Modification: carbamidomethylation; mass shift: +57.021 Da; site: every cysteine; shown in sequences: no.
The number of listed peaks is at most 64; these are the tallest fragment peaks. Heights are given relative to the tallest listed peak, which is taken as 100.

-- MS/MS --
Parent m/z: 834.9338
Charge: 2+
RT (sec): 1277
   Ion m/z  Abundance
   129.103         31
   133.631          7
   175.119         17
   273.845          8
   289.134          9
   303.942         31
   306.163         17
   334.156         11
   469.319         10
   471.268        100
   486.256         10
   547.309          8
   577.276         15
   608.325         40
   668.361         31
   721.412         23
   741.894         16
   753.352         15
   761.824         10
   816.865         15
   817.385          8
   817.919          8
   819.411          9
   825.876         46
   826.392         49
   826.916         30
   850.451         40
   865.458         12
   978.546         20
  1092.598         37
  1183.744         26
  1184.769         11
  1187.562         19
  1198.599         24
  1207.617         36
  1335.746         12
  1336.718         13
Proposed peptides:
- WFKDNKELHPGAAR | almost certain
Modifications: none; Calculated monoisotopic mass: 1667.8532 Da; Bond coverage: 10 of 13; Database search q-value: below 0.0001; From protein: Titin (Ttn, A2ASS6); Residues: 5689-5702; Species: Mus musculus; Precursor neutral mass: 1667.853 Da
Identified fragments: y1 = 175.119 | a2 = 306.163 | b2 = 334.156 | y5 = 471.268 | b4 = 577.276 | y6 = 608.325 | y12^2 = 668.361 | y7 = 721.412 | y13^2 = 741.894 | b6 = 819.411 | y8 = 850.451 | y9 = 978.546 | y10 = 1092.598 | b9 = 1198.599 | y11 = 1207.617

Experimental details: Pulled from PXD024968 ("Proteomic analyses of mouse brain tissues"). The sample is from Mus musculus. Protease for the digest: trypsin. Tandem mass spectra were obtained on Q Exactive HF by means of HCD fragmentation.